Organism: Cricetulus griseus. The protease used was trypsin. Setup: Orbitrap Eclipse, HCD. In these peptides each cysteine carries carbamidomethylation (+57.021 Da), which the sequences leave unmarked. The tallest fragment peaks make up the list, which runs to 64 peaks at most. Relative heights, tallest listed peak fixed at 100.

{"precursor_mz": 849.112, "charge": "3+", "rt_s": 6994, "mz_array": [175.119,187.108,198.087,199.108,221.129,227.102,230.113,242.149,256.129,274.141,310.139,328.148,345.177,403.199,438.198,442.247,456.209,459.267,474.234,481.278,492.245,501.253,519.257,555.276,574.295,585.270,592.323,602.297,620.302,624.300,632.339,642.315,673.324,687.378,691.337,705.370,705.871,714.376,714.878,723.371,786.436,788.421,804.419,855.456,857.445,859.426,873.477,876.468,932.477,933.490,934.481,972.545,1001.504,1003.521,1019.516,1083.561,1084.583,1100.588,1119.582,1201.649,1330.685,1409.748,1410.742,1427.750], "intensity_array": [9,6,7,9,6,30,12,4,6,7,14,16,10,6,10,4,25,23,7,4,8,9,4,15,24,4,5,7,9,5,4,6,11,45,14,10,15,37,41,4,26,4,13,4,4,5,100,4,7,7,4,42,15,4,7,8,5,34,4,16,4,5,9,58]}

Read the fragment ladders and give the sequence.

The precursor has m/z 849.112 and charge 3+, which gives a neutral mass of 2544.314 Da.

The y series is read from the C-terminus and starts from water plus a proton (19.018):
y1 175.119: +156.101 = R
y(n) 459.267: +284.148 = a gap (could be Q + R, in either order)
y(n) 574.295: +115.028 = D
y(n) 687.378: +113.083 = L/I
y(n) 786.436: +99.058 = V
y(n) 873.477: +87.041 = S
y(n) 972.545: +99.068 = V
y(n) 1100.588: +128.043 = Q
y(n) 1201.649: +101.061 = T
y(n) 1330.685: +129.036 = E
y(n) 1427.750: +97.065 = P
Difference between MH+ and the last y ion: 1117.57 = a gap, not read here

b-ion series, N-terminus onward, starting at 1.007 (a proton):
b(n) 274.141: +273.134 = a gap (could be C(+57.02) + L/I, in either order)
b(n) 492.245: +218.104 = a gap (could be A + F, in either order)
b(n) 620.302: +128.057 = Q
b(n) 691.337: +71.035 = A
b(n) 804.419: +113.082 = L/I
b(n) 932.477: +128.058 = Q
b(n) 1019.516: +87.039 = S

Joining the ladders at b 1019.516 and y 1427.750: 99.06 = V

So far the sequence reads [273.134 Da][218.104 Da]QALQSVPETQVSVLD[284.148 Da]R, with masses in place of the unread parts. L = Leu or Ile.

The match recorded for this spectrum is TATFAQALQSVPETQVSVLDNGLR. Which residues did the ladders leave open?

273.134 = TAT (calculated 273.132)
218.104 = FA (calculated 218.106)
284.148 = NGL (calculated 284.148)
Whole peptide: calculated 2544.318 Da, measured 2544.314.

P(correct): 0.99
Ions assigned:
y1	175.119
internal-SV	187.108
internal-PE-CO	199.108
internal-PE	227.102
internal-TQ	230.113
internal-LQ	242.149
b3-H2O	256.129
b3	274.141
internal-PET-H2O	310.139
internal-PET	328.148
b4-H2O	403.199
y4-NH3	442.247
internal-PETQ	456.209
y4	459.267
b5-H2O	474.234
b5	492.245
internal-PETQV	555.276
y5	574.295
y11-H2O(2+)	592.323
b6-H2O	602.297
b6	620.302
b7-H2O	673.324
y6	687.378
b7	691.337
y13-H2O(2+)	705.370
y13-NH3(2+)	705.871
y13(2+)	714.376
y13(2+) M+1	714.878
y7	786.436
b8	804.419
y8-H2O	855.456
y8	873.477
b9	932.477
y9	972.545
b10-H2O	1001.504
b10	1019.516
y10-NH3	1083.561
y10	1100.588
y11	1201.649
y12	1330.685
y13-H2O	1409.748
y13-NH3	1410.742
y13	1427.750